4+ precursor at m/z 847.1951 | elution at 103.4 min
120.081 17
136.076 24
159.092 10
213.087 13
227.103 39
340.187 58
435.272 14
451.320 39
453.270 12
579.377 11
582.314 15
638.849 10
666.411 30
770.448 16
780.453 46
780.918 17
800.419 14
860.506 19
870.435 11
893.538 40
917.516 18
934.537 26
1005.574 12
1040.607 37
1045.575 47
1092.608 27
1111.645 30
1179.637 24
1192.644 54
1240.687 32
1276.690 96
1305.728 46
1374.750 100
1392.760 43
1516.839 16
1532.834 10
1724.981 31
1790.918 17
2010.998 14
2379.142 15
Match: [+304.2071]-QVTHFQFLSWPDYGVPSSAASLIDFLR
Confidence in the match: near certain
PTMs: a TMTpro tag on the N-terminus
Chemical formula: C153[13C]7H234N36[15N]2O43
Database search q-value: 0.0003
Organism: Rattus norvegicus
Matched peaks: 435.272 -> y3, 934.537 -> y8, 1005.574 -> y9, 1092.608 -> y10, 1179.637 -> y11, 1276.690 -> y12, 638.849 -> y12^2+, 770.448 -> b4, 917.516 -> b5, 1045.575 -> b6, 1192.644 -> b7, 1305.728 -> b8, 1392.760 -> b9, 1790.918 -> b12, 2010.998 -> b14, 1374.750 -> b9-18, 780.918 -> b10-18^2+, 213.087 -> int(PD), 120.081 -> immonium F, 136.076 -> immonium Y, 159.092 -> immonium W

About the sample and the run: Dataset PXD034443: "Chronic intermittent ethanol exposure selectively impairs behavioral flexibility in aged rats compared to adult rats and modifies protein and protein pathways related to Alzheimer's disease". Source organism: Rattus norvegicus. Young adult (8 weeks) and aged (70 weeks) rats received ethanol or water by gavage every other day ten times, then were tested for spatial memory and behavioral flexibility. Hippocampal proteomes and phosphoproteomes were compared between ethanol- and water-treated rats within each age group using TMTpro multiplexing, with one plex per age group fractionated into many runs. Recorded for this sample: material: hippocampus; time: aged (70 weeks old at start); tmt mix: ethanol gavage and water gavage rats; fraction: 18. Digestion of the proteins employed trypsin. Mass spectrometer: Q Exactive HF.